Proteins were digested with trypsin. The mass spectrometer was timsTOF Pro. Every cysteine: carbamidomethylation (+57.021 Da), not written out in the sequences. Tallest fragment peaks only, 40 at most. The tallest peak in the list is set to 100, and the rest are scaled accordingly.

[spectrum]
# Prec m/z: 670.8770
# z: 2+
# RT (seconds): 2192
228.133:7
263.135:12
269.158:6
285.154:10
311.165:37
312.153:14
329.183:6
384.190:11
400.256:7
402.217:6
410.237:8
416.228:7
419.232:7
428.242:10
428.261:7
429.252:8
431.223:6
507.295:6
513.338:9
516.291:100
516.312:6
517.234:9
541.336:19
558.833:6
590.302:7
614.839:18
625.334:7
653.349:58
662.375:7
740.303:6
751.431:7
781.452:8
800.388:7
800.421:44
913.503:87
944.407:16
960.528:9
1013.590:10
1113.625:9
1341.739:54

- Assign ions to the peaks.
  263.135 is y2 +PF | 419.232 is y3 +R | 516.291 is y4 +P | 653.349 is y5 +H | 800.421 is y6 +F | 913.503 is y7 +I | 1113.625 is y9 +TV | 228.133 is b2 +IN | 329.183 is b3 +T | 428.242 is b4 +V | 541.336 is b5 +I | 402.217 is y3-17 | 311.165 is b3-18 | 312.153 is b3-17 | 410.237 is b4-18 | 400.256 is a4 | 513.338 is a5 | 662.375 is p-17^2+

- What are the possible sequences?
  - INTVIFHPRPF | 0.99

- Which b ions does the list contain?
  b2, b3, b4 and b5.